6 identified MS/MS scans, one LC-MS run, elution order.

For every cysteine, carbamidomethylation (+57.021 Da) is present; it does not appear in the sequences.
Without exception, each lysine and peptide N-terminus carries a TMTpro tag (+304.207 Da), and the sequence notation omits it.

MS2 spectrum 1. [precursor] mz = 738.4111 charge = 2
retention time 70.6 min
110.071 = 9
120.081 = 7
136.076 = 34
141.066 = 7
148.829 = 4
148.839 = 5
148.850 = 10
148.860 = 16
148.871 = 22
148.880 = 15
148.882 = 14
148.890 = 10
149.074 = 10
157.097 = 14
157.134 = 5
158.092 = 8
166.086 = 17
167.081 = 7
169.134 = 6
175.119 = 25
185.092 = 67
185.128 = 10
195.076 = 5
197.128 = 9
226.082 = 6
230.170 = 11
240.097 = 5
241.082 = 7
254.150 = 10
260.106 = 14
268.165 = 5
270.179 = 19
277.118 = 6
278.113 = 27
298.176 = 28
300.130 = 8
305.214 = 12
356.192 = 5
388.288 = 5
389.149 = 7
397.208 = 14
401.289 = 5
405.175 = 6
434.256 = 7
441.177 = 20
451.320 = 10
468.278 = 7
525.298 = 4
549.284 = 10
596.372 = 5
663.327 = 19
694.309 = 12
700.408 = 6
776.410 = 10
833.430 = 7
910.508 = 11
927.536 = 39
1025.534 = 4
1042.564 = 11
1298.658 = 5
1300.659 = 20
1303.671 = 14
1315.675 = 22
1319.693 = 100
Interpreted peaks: 158.09 y1-NH3, 175.12 y1, 305.21 intact tag, 401.29 y3, 434.26 b1, 549.28 b2, 663.33 b3, 700.41 y6, 776.41 b4, 833.43 b5, 910.51 y8-NH3, 927.54 y8, 1025.53 y9-NH3, 1042.56 y9
First choice: EDNIGNQLLR (prob. 99%)
Theoretical neutral mass: 1474.8064 Da | Matched intensity: 20% | Protein's organism: Mus musculus

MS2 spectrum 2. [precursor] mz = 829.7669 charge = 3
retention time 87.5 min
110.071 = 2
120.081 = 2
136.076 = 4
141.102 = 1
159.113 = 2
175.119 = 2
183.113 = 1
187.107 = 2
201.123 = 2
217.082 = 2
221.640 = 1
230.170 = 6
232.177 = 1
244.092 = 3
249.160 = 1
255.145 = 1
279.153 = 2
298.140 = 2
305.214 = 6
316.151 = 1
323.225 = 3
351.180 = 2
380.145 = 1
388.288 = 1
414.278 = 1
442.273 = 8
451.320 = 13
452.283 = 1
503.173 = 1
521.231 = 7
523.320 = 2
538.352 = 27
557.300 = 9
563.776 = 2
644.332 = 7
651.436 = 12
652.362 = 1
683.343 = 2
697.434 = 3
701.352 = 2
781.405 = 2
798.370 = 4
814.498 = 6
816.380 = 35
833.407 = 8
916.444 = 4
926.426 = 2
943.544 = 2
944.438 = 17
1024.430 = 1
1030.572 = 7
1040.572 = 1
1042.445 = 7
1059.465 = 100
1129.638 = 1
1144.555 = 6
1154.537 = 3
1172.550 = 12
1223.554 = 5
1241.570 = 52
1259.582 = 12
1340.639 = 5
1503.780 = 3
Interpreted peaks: 110.07 H immonium, 136.08 Y immonium, 159.11 internal-SV-CO, 183.11 internal-IS-H2O, 187.11 internal-SV, 201.12 internal-IS, 217.08 internal-SE, 221.64 b1 2+, 244.09 internal-DQ, 279.15 b2 2+, 298.14 internal-DIS-H2O, 305.21 intact tag, 316.15 internal-DIS, 351.18 b4 2+, 380.15 internal-SEY, 414.28 a1, 442.27 b1, 451.32 y1, 521.23 b7-H2O 2+, 538.35 y2, 557.30 b2, 644.33 b3, 651.44 y3, 683.34 b4-H2O, 701.35 b4, 798.37 b5-H2O, 814.50 y4, 816.38 b5, 916.44 a6, 926.43 b6-H2O, 943.54 y5, 944.44 b6, 1030.57 y6, 1042.45 b7-NH3, 1059.47 b7, 1129.64 y7, 1144.56 a8, 1154.54 b8-H2O, 1172.55 b8, 1241.57 b9-H2O, 1259.58 b9, 1340.64 b10-H2O
First choice: HDSGDQDISVVSEYISK (prob. 99%)
Theoretical neutral mass: 2486.2786 Da | Matched intensity: 89% | Protein's organism: Mus musculus

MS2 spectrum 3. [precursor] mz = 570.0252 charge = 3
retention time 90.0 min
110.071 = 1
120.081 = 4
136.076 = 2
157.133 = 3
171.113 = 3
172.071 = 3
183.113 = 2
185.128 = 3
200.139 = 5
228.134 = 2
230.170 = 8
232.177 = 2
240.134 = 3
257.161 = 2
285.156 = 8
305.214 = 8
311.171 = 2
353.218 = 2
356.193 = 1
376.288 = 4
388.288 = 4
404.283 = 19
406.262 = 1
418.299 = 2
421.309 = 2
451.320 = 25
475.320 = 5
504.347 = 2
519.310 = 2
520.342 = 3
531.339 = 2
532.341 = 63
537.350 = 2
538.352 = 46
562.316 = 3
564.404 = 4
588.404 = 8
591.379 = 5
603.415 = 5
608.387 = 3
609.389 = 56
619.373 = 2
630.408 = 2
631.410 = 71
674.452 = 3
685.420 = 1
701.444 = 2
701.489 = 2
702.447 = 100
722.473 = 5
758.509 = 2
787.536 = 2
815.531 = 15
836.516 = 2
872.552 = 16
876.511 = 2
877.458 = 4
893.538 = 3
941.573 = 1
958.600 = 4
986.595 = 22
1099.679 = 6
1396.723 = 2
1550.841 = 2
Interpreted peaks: 157.13 internal-AL-CO, 171.11 internal-VA, 172.07 internal-GN, 185.13 internal-AL, 200.14 internal-QV-CO, 228.13 internal-QV, 285.16 internal-LGN, 305.21 intact tag, 356.19 internal-ALGN, 376.29 a1, 404.28 b1, 451.32 y1, 504.35 a2, 520.34 y2-H2O, 532.34 b2, 538.35 y2, 591.38 y3-H2O, 603.42 a3, 609.39 y3, 631.41 b3, 674.45 a4, 685.42 b4-NH3, 702.45 b4, 722.47 y4, 787.54 a5, 815.53 b5, 836.52 y5, 872.55 b6, 876.51 y6-NH3, 893.54 y6, 958.60 a7, 986.60 b7, 1099.68 b8
First choice: VQVALGNIASK (prob. 99%)
Theoretical neutral mass: 1707.0540 Da | Matched intensity: 86% | Protein's organism: Mus musculus

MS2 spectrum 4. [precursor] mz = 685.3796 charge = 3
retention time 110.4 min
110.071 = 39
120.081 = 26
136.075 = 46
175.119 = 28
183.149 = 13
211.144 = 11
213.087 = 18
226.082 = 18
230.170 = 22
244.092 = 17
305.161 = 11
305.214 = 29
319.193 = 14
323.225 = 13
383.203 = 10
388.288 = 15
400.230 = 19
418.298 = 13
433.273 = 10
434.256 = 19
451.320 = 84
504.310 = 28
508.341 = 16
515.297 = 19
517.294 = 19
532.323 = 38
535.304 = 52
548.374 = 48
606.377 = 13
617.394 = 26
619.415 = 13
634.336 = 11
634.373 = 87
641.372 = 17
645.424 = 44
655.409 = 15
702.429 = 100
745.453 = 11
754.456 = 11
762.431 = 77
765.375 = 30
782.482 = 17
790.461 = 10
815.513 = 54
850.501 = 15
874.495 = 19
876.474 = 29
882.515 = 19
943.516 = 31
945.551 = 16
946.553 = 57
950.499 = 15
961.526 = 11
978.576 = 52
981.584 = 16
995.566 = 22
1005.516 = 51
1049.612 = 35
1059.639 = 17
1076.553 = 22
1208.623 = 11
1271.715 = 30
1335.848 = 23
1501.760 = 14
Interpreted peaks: 120.08 F immonium, 136.08 Y immonium, 175.12 y1, 183.15 internal-LP-CO, 211.14 internal-LP, 226.08 internal-NE-H2O, 244.09 internal-NE, 305.16 y2-NH3, 305.21 intact tag, 434.26 b1, 515.30 y4-NH3, 517.29 b2-H2O, 532.32 y4, 535.30 b2, 606.38 a3, 634.37 b3, 702.43 y6, 762.43 b4, 815.51 y7, 876.47 b5, 978.58 y8, 1005.52 b6, 1049.61 y9, 1076.55 b7
First choice: ETVQNEAYLGLPIFR (prob. 99%)
Theoretical neutral mass: 2053.1169 Da | Matched intensity: 50% | Protein's organism: Mus musculus

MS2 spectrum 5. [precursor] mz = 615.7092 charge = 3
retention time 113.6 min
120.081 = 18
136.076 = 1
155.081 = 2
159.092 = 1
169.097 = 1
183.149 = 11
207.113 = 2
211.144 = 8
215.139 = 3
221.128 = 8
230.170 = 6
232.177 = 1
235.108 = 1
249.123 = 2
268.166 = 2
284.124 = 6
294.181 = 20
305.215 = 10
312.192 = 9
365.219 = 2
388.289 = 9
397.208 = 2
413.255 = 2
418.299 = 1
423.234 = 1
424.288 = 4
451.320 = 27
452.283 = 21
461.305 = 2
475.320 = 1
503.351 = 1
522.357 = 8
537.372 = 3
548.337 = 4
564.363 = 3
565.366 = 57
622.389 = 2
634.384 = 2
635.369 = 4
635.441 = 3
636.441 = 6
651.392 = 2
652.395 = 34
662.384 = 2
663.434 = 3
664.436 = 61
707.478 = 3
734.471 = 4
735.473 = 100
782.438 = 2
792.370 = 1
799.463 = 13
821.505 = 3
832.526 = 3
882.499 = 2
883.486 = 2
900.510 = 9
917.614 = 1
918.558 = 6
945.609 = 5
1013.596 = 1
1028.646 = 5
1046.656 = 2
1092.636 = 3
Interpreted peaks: 120.08 F immonium, 169.10 internal-AP, 183.15 internal-PL-CO, 207.11 internal-FS-CO, 211.14 internal-PL, 215.14 internal-LT, 221.13 internal-TF-CO, 235.11 internal-FS, 249.12 internal-TF, 268.17 internal-VAP, 294.18 internal-PLT-H2O, 305.22 intact tag, 312.19 internal-PLT, 424.29 a1, 451.32 y1, 452.28 b1, 537.37 a2, 548.34 y2-NH3, 565.37 b2, 634.38 y3-H2O, 635.37 y3-NH3, 636.44 a3, 652.40 y3, 664.44 b3, 707.48 a4, 735.47 b4, 782.44 y4-NH3, 799.46 y4, 832.53 b5, 882.50 y5-H2O, 883.49 y5-NH3, 900.51 y5, 917.61 a6, 945.61 b6, 1013.60 y6, 1028.65 b7-H2O, 1046.66 b7, 1092.64 y7-H2O
First choice: FLVAPLTFSNK (prob. 99%)
Theoretical neutral mass: 1844.1057 Da | Matched intensity: 86% | Protein's organism: Mus musculus

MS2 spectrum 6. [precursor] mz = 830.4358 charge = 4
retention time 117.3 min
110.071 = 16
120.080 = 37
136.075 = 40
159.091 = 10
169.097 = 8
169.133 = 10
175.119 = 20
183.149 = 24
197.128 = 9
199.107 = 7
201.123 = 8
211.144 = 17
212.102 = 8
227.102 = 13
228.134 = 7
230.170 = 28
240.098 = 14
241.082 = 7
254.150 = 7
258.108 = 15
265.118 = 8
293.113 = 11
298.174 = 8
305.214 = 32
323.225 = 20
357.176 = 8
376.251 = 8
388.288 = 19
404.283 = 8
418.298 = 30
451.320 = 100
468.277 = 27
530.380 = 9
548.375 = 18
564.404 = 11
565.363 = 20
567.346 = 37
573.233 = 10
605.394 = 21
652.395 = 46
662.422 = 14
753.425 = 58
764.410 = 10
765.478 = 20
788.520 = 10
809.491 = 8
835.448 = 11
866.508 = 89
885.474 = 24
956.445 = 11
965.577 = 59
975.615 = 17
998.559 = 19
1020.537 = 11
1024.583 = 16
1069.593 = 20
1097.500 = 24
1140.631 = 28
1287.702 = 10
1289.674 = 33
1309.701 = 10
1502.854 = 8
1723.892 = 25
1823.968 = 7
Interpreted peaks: 136.08 Y immonium, 159.09 W immonium, 183.15 internal-PL-CO, 199.11 internal-EP-CO, 201.12 internal-LS, 211.14 internal-PL, 227.10 internal-EP, 240.10 internal-EQ-H2O, 258.11 internal-EQ, 265.12 internal-YE-CO, 293.11 internal-YE, 298.17 internal-PLS, 305.21 intact tag, 451.32 y1, 468.28 b1, 565.36 y2, 567.35 b2, 573.23 internal-PLSCD, 652.40 y3, 753.43 b3, 765.48 y4, 866.51 b4, 965.58 b5, 975.62 y6
First choice: YVWLVYEQEQPLSCDEPILSNK (prob. 90%)
Theoretical neutral mass: 3317.7139 Da | Matched intensity: 53% | Protein's organism: Mus musculus

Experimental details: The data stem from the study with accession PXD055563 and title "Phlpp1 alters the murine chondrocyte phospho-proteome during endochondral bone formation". Material from Mus musculus was analysed. Sample details: material: chondrocytes; extract: total protein (unenriched); fraction: 07. The proteins were cleaved with trypsin. For these measurements the instrument was Orbitrap Fusion Lumos.